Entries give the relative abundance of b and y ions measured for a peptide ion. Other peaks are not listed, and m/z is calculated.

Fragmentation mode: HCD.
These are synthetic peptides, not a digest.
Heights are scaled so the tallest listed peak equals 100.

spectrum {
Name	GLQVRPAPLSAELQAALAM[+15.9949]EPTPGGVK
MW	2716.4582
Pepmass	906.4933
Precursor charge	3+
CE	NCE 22
m/z	rel. int.	annotation
147.113	13	y1
457.277	61	y5
545.822	6	b11++
554.341	8	b5
558.292	15	y11++
593.810	8	y12++
610.343	36	b12++
629.329	8	y13++
655.377	55	y7
666.885	26	b13++
693.358	13	y14++
722.431	12	b7
730.915	35	b14++
749.900	5	y15++
766.433	72	b15++
784.420	31	y8
801.952	100	b16++
858.494	60	b17++
894.012	51	b18++
931.455	69	y9
967.530	19	b19++
1002.492	89	y10
1019.600	6	b10
1032.051	30	b20++
1115.577	54	y11
1131.102	27	b22++
1186.614	42	y12
1219.679	14	b12
1257.651	21	y13
1286.184	7	b26++
1332.763	13	b13
1385.709	14	y14
1460.822	8	b14
}

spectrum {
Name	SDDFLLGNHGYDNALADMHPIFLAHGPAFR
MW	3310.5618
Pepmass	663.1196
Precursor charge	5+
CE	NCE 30
m/z	rel. int.	annotation
175.119	8	y1
203.066	67	b2
245.642	3	y4++
274.153	2	y5++
318.093	100	b3
322.187	2	y2
342.682	42	y6++
378.201	7	y7++
393.224	1	y3
409.233	3	y11+++
434.743	3	y8++
454.919	10	y12+++
465.162	21	b4
490.277	26	y4
498.599	12	y13+++
508.277	9	y9++
528.741	3	b10++
536.942	6	y14+++
547.299	61	y5
560.621	11	y15+++
564.819	4	y10++
578.246	14	b5
598.315	11	y16+++
613.346	70	y11++
621.994	3	y17+++
660.009	1	y18+++
681.875	16	y12++
684.358	54	y6
691.330	3	b6
698.351	2	y19+++
747.395	10	y13++
752.705	1	y20+++
755.395	9	y7
760.326	1	b14++
771.713	2	y21+++
804.909	16	y14++
817.399	4	y22+++
840.427	36	y15++
855.413	2	y23+++
868.479	4	y8
874.420	6	y24+++
896.969	13	y16++
912.115	8	y25+++
932.488	3	y17++
949.810	4	y26+++
989.509	2	y18++
1015.547	4	y9
1047.023	3	y19++
1056.474	3	b10
1157.065	3	y21++
1225.684	15	y11
}

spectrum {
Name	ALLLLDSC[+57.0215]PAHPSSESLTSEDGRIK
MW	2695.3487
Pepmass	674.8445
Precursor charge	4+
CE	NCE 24
m/z	rel. int.	annotation
147.113	17	y1
185.128	25	b2
237.163	3	y4++
298.213	42	b3
411.297	22	b4
453.238	3	y8++
473.319	3	y4
524.381	6	b5
548.273	21	y15+++
588.346	2	y5
604.302	9	y17+++
657.646	7	y18+++
661.333	8	y12++
686.657	20	y19+++
724.999	69	y20+++
753.376	6	y14++
762.694	100	y21+++
800.388	57	y22+++
804.421	6	y7
838.083	25	y23+++
905.469	6	y8
905.950	15	y17++
1029.481	3	y19++
1086.995	6	y20++
1143.537	4	y21++
}